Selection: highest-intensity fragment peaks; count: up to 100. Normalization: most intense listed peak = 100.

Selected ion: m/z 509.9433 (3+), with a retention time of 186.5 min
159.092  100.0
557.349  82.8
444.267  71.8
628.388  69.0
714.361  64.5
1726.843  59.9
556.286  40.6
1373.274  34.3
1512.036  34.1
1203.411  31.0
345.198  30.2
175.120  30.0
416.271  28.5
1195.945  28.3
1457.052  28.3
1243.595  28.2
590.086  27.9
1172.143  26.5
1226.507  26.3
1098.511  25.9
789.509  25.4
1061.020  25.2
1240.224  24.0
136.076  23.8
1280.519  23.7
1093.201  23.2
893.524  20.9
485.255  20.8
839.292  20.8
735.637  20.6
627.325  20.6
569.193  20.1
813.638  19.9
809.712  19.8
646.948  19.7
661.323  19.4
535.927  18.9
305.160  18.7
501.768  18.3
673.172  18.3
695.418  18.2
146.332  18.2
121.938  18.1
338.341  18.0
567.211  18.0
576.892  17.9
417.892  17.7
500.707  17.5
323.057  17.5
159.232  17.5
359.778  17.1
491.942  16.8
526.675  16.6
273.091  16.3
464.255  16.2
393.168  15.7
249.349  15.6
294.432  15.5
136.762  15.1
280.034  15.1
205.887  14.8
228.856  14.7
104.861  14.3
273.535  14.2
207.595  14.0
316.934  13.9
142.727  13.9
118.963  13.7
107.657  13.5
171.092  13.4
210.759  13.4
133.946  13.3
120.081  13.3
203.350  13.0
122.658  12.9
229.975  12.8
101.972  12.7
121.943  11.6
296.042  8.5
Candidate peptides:
#1 [+229.1629]-DVLAWSAAYFR (very strong, 99%)
Calculated mass: 1526.8085 Da
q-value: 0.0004
Measured neutral mass: 1526.808 Da
Order not shown by the fragments: Y9-F10
Interpreted peaks:
ion	m/z
imm. F	120.081
imm. Y	136.076
imm. W	159.092
y(1)	175.120
y(2)-NH3	305.160
b(1)	345.198
a(2)	416.271
b(2)	444.267
y(3)	485.255
y(4)	556.286
b(3)	557.349
y(5)	627.325
b(4)	628.388
y(6)	714.361

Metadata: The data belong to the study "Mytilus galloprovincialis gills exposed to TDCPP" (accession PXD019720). The sample was obtained from Mytilus galloprovincialis. The sample: run type: fraction series; material: gills; mixed conditions: control, solvent control (acetone) and TDCPP 10 µg/L at 7 and 28 days; extract: high pH reversed-phase peptide fraction; fraction: fraction 8. enzyme=trypsin. Spectra were acquired on LTQ Orbitrap Elite.